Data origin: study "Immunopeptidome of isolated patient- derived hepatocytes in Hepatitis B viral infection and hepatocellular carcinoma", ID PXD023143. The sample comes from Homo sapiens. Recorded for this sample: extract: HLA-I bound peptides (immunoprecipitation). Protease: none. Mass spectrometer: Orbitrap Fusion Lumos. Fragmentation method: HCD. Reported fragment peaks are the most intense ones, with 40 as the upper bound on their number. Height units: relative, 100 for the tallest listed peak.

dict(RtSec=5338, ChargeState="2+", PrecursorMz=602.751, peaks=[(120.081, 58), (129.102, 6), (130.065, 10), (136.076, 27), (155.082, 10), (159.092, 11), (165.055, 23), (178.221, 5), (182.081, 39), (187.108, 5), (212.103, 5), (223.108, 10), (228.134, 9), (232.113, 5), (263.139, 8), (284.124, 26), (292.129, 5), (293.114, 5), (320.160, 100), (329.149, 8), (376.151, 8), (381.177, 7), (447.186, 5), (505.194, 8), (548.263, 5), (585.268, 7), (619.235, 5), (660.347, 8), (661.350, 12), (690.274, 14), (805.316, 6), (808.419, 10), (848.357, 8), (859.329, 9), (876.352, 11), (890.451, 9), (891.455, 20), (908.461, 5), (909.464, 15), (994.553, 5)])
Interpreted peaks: {"y1": 182.081, "y2": 329.149, "b4": 447.186, "b6": 690.274, "b7": 876.352, "b7-NH3": 859.329, "a7": 848.357, "int PYD": 376.151, "int PYDE": 505.194, "int PYDEN": 619.235, "int PYDENW": 805.316, "imm. F": 120.081, "imm. Y": 136.076, "imm. W": 159.092}
Best candidate: APYDENWFY
Assignment confidence: 98%
Also possible: -
Mods: none
Calculated monoisotopic mass: 1203.4873 Da
Backbone bonds with an ion: 4 of 8
Species: Homo sapiens
Neutral mass: 1203.487 Da